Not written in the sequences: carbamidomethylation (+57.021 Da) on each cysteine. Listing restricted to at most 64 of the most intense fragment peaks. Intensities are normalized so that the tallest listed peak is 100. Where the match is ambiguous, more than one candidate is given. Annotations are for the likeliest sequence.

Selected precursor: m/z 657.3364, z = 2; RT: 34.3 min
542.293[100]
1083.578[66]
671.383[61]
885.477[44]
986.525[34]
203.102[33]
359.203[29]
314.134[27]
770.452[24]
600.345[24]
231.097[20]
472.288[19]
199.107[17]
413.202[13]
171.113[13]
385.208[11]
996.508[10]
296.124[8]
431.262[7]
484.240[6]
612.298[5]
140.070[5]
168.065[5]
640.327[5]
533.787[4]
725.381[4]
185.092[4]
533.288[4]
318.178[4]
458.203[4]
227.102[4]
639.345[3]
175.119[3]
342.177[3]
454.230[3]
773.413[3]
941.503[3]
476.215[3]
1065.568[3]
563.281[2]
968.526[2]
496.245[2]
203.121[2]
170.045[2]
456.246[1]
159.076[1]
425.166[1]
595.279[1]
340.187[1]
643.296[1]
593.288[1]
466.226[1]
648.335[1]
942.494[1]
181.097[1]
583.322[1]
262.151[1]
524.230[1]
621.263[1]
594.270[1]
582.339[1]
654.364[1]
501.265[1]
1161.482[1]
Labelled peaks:
  175.119 y1
  262.151 y2
  359.203 y3
  472.288 y4
  600.345 y5
  671.383 y6
  770.452 y7
  885.477 y8
  986.525 y9
  1083.578 y10
  542.293 y10^2
  231.097 b2
  643.296 b6
  342.177 y3-NH3
  582.339 y5-H2O
  583.322 y5-NH3
  1065.568 y10-H2O
  533.288 y10-H2O^2
  203.102 a2
  648.335 precursor-H2O^2
  171.113 VA internal
  181.097 PT-H2O internal
  185.092 PS internal
  199.107 PT internal
  227.102 EP internal
  296.124 PTD-H2O internal
  314.134 PTD internal
  413.202 PTDV internal
  484.240 PTDVA internal
  612.298 PTDVAQ internal
  533.787 y10-H2O^2 isotope
Possible peptides: {"TEPTDVAQLPSR": 0.99}
Mods: none; Molecular formula: C55H92N16O21; Mass error: -3.1 ppm; Explained intensity: 86%; Bonds covered: 10 of 11; Protein match: Twinfilin-2 (TWF2, Q6IBS0)

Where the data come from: The biological material was derived from Homo sapiens. Peptides were fragmented with HCD.